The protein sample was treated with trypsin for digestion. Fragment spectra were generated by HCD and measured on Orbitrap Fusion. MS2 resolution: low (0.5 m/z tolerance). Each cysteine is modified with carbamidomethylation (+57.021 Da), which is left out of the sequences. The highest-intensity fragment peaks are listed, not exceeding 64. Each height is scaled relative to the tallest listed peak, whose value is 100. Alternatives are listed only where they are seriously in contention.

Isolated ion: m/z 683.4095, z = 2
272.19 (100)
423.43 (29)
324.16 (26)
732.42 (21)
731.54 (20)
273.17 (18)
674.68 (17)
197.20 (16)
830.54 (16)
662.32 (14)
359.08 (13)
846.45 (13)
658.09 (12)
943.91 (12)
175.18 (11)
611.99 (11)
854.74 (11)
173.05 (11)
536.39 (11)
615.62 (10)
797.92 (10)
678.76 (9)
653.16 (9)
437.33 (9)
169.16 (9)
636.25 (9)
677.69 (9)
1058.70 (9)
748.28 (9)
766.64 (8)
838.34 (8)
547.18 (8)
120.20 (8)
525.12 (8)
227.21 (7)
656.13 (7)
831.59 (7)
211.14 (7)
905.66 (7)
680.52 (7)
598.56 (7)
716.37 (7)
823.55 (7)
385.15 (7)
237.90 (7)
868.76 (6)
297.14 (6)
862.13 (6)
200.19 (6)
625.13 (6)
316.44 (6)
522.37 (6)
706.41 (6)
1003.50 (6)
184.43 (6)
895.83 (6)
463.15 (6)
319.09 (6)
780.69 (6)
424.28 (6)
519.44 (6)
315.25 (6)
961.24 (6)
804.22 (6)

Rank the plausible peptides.
VPILIVSGVTDPR
Estimated probability: 0.99

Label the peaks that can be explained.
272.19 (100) y2
423.43 (29) b4
324.16 (26) ?
732.42 (21) ?
731.54 (20) y7
273.17 (18) ?
674.68 (17) prec-18(2+)
197.20 (16) b2
830.54 (16) y8
662.32 (14) ?
359.08 (13) ?
846.45 (13) ?
658.09 (12) ?
943.91 (12) ?
175.18 (11) y1
611.99 (11) ?
854.74 (11) ?
173.05 (11) ?
536.39 (11) b5
615.62 (10) ?
797.92 (10) ?
678.76 (9) ?
653.16 (9) ?
437.33 (9) ?
169.16 (9) a2
636.25 (9) ?
677.69 (9) ?
1058.70 (9) ?
748.28 (9) ?
766.64 (8) ?
838.34 (8) ?
547.18 (8) ?
120.20 (8) ?
525.12 (8) ?
227.21 (7) ?
656.13 (7) ?
831.59 (7) y8 iso1
211.14 (7) ?
905.66 (7) ?
680.52 (7) ?
598.56 (7) ?
716.37 (7) ?
823.55 (7) ?
385.15 (7) ?
237.90 (7) ?
868.76 (6) ?
297.14 (6) ?
862.13 (6) ?
200.19 (6) ?
625.13 (6) ?
316.44 (6) ?
522.37 (6) ?
706.41 (6) ?
1003.50 (6) ?
184.43 (6) ?
895.83 (6) ?
463.15 (6) ?
319.09 (6) ?
780.69 (6) ?
424.28 (6) b4 iso1
519.44 (6) ?
315.25 (6) ?
961.24 (6) ?
804.22 (6) ?

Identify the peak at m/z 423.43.
The peak at m/z 423.43 is assigned to b4, which represents the first 4 residues (VPIL), charge 1+.